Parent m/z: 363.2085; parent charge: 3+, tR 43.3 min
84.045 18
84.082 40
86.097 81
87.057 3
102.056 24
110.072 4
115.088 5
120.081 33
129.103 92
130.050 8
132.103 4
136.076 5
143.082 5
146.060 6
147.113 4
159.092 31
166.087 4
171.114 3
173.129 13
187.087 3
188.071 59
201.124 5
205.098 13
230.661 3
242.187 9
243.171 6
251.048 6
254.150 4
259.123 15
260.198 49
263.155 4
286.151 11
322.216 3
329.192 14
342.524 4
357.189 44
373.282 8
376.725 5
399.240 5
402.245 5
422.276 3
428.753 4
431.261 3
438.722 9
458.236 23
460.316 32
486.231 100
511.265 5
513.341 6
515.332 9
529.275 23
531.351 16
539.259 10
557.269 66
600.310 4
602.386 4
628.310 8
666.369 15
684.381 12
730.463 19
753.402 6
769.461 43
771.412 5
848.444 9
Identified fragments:
- b(4), 486.231
- immonium L/I, 86.097
- b(5), 557.269
- y(2), 260.198
- b(3), 357.189
- immonium K-NH3, 84.082
- y(4), 460.316
- immonium E, 102.056
- a(4), 458.236
- a(5), 529.275
- immonium E-H2O, 84.045
- y(5), 531.351
- a(3), 329.192
- int SI-CO, 173.129
- b(2), 286.151
- b(5)-H2O, 539.259
- y(2)-H2O, 242.187
- b(6), 628.310
- y(3), 373.282
- y(2)-NH3, 243.171
- y(5)-H2O, 513.341
- int SI, 201.124
- int AA, 143.082
- int AA-CO, 115.088
- y(6), 602.386
- y(1), 132.103
- a(6), 600.310
- y(4)++, 230.661
ID: REAEAASIKI
Match probability: 0.99
Not ruled out: none
Modifications: none
Elemental formula: C46H82N14O16
Monoisotopic mass: 1086.6033 Da
Precursor mass error: +0.3 ppm
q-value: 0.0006
Species: Homo sapiens
Observed mass: 1086.604 Da
Residues the ladder does not order: R1-E2

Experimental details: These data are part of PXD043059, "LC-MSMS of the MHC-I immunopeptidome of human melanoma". Sample from Homo sapiens. Digestion protocol: none (no protease). Acquisition was done on orbitrap.